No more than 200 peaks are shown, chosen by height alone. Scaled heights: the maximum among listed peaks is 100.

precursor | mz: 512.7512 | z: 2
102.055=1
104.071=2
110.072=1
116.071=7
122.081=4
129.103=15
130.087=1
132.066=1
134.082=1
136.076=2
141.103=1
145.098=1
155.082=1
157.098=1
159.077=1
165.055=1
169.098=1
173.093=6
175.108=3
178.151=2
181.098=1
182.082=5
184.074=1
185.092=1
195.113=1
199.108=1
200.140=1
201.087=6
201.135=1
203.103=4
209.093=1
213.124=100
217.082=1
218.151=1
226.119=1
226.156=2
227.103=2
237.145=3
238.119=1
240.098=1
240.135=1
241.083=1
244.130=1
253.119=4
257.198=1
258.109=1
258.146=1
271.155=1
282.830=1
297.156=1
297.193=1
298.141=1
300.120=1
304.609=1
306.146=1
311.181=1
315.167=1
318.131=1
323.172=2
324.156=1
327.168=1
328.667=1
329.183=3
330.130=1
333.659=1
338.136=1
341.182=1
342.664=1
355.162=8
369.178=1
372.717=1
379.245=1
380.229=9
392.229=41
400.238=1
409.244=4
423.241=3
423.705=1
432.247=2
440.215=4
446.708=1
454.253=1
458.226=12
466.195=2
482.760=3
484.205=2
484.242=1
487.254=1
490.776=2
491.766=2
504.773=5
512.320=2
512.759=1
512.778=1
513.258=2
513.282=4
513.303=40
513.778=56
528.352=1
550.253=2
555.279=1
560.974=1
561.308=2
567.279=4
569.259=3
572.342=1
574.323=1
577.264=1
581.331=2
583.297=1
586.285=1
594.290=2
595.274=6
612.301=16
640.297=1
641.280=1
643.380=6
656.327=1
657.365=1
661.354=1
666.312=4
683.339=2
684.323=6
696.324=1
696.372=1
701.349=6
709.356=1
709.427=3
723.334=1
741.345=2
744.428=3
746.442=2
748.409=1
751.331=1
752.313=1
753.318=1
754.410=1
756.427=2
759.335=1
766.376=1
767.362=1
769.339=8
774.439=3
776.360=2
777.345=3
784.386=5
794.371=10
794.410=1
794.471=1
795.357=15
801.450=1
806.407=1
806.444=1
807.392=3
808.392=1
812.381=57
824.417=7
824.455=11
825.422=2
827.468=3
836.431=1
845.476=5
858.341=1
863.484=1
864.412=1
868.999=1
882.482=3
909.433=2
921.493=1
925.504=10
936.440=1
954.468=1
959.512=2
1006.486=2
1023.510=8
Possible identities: {"AEKEPEQPP": "99%"}
Modifications: none
Precursor error: +0.5 ppm
Intensity explained: 42%
Bond coverage: 7 of 8
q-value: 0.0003
Source protein: Lysophosphatidylcholine acyltransferase 1 (LPCAT1, Q8NF37)
Neutral mass: 1023.488 Da
Stretches of unproven order: A1-E2
Peak identities:
- 116.071: y1
- 213.124: y2
- 341.182: y3
- 567.279: y5
- 696.324: y6
- 824.417: y7
- 201.087: b2
- 329.183: b3
- 458.226: b4
- 555.279: b5
- 684.323: b6
- 342.664: b6++
- 812.381: b7
- 909.433: b8
- 195.113: y2-H2O
- 323.172: y3-H2O
- 324.156: y3-NH3
- 550.253: y5-NH3
- 806.407: y7-H2O
- 807.392: y7-NH3
- 936.440: y8-NH3
- 440.215: b4-H2O
- 666.312: b6-H2O
- 333.659: b6-H2O++
- 794.371: b7-H2O
- 795.357: b7-NH3
- 446.708: b8-NH3++
- 173.093: a2
- 656.327: a6
- 784.386: a7
- 199.108: int. EP-CO
- 209.093: int. EP-H2O
- 226.119: int. QP
- 227.103: int. EP
- 240.098: int. EQ-H2O
- 240.135: int. EK-H2O
- 258.109: int. EQ
- 258.146: int. EK
- 355.162: int. PEQ
- 484.205: int. EPEQ
- 484.242: int. EKEP
- 102.055: imm E
- 808.392: y7-NH3 M+1
- 825.422: y7 M+1

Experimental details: Species sampled: Homo sapiens. Peptides analyzed as is, no protease digest. The experiment used Orbitrap Fusion Lumos as its mass spectrometer.